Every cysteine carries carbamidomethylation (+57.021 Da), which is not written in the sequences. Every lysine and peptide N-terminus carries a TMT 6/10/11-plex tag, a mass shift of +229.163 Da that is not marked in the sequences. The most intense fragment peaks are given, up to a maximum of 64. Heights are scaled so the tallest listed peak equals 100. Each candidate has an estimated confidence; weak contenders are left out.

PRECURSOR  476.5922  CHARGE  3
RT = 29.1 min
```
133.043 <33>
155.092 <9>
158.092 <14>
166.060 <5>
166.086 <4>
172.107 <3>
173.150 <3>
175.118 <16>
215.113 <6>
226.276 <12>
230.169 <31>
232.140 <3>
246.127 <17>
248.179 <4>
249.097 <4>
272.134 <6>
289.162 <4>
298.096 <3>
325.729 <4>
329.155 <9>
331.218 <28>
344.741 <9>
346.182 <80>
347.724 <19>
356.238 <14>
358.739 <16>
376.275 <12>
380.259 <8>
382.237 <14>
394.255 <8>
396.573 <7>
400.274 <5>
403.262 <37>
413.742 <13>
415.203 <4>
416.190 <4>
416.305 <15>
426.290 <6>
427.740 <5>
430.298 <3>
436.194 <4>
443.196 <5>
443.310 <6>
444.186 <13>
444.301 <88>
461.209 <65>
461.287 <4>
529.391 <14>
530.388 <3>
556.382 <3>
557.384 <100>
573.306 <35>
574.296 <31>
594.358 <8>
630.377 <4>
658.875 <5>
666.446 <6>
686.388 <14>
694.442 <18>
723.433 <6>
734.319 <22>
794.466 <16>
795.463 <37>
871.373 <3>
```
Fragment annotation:
- Imm-C(cam), 133.043
- y1-NH3, 158.092
- y1, 175.118
- y2-NH3, 215.113
- intact tag, 230.169
- y2, 232.140
- y3-NH3, 272.134
- y3, 289.162
- int HC, 298.096
- y4-NH3, 329.155
- b1, 331.218
- y4, 346.182
- b4++, 347.724
- a2, 416.305
- b2-H2O, 426.290
- b5++, 427.740
- y8++, 436.194
- y5-NH3, 444.186
- b2, 444.301
- y5, 461.209
- a3, 529.391
- b3, 557.384
- y6, 574.296
- a4, 666.446
- b4, 694.442
- y7, 734.319
- y8, 871.373
Proposed peptide: TIIHCLN[Deamidated]GGGR - secure
Modified residues: deamidation on N7
Calculated monoisotopic mass: 1426.7554 Da
Matched intensity: 64%
Bonds covered: 10 of 10
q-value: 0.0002
From protein: Receptor-type tyrosine-protein phosphatase kappa (PTPRK, Q15262)
Protein positions: 1372-1382
Observed mass: 1426.755 Da
Stretches of unproven order: none

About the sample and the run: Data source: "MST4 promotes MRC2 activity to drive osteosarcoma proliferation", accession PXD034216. Organism: Homo sapiens. Cell pellets lysed in SDT buffer, FASP trypsin digestion, TMT 6-plex labelling, high-pH reverse-phase fractionation, nanoLC C18 separation, Orbitrap data-dependent top10 HCD acquisition in positive mode. Conditions of this sample: strain: SaOS-2; material: osteosarcoma cells; tmt mix: MST4 overexpression and empty vector control, three replicates each. Protease used: trypsin. Instrument used: Orbitrap Fusion. Fragmentation used: HCD.